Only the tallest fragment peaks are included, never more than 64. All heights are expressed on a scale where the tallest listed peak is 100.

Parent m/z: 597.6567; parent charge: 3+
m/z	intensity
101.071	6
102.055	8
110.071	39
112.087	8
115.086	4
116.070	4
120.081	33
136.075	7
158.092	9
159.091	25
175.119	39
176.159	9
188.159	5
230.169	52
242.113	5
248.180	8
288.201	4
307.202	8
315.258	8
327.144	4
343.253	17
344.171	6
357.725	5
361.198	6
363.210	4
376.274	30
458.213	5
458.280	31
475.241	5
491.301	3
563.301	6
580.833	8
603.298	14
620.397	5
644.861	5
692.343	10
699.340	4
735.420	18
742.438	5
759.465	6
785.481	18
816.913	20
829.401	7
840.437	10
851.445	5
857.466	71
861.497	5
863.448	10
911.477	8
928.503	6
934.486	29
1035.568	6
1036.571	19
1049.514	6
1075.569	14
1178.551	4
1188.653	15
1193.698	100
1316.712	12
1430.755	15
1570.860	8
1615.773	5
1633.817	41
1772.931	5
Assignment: [TMT6plex]-LNREDAFLQNWR (very strong)
Molecular formula: C77[13C]4H124N23[15N]O22; Calculated mass: 1789.9427 Da; Matched intensity: 50%; From protein: Death domain-containing protein (NEMVEDRAFT_v1g237924, A7RFT1); Species: Nematostella vectensis; Precursor neutral mass: 1789.948 Da
Marked peaks:
  857.466 b5+
  230.169 cleaved tag
  175.119 y1+
  120.081 imm. F
  934.486 y7+
  159.091 imm. W
  343.253 b1+
  1430.755 b10+
  1188.653 b8+
  603.298 y4+
  1075.569 b7+
  1316.712 b9+
  840.437 b5-NH3+
  863.448 y6+
  158.092 y1-NH3+
  911.477 b6-NH3+
  315.258 a1+
  112.087 imm. R-NH3
  307.202 b3++
  102.055 imm. E
  344.171 y2-NH3+
  928.503 b6+
  101.071 imm. Q
  1049.514 y8+
  361.198 y2+
  475.241 y3+
  458.213 y3-NH3+
  742.438 b4+
  1178.551 y9+
  363.210 b4-NH3++

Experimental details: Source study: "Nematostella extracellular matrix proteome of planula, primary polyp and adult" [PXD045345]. The analysed material came from Nematostella vectensis. Sample conditions: material: decellularized mesoglea (extracellular matrix). The protease used was trypsin. Acquired on Q Exactive.